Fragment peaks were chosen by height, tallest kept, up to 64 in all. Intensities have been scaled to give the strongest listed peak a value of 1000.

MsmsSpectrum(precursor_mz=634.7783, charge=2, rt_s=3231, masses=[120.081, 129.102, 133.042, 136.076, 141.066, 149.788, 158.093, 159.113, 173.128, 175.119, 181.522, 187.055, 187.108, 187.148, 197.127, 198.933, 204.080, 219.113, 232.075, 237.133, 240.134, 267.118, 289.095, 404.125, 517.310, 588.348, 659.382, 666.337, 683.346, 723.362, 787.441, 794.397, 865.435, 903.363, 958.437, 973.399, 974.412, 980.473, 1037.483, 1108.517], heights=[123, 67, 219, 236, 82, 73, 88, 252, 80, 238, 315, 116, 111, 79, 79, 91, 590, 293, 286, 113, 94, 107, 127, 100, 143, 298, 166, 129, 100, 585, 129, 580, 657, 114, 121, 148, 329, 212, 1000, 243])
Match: C[Carbamidomethyl]AGDAAGFSWAR - almost certain
Formula: C54H77N17O17S
Explained intensity: 58%
Cleavages seen: 8 of 11
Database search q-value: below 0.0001
From protein: AP2 domain transcription factor AP2XI-2 (AP2XI2, A0A125YJB8)
Location: 1246-1257
Neutral mass: 1267.542 Da
What each peak is:
120.081,immonium F
133.042,a1
158.093,y1-NH3
175.119,y1
204.080,a2
232.075,b2
289.095,b3
404.125,b4
666.337,y5
723.362,y6
794.397,y7
865.435,y8
980.473,y9
1037.483,y10
1108.517,y11
Apparently also in the isolation window: GTPTAAQAAADC[Carbamidomethyl]QAASAALR (3+, m/z 634.64): y5 517.310, y6 588.348, y7 659.382, y8 787.441

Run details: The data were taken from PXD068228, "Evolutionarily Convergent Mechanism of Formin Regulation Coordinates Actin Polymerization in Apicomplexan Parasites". Material from Toxoplasma gondii ME49 was analysed. Sample conditions: strain: ME49; extract: in-gel tryptic digest. The sample was digested using trypsin. Data acquired on Orbitrap Eclipse.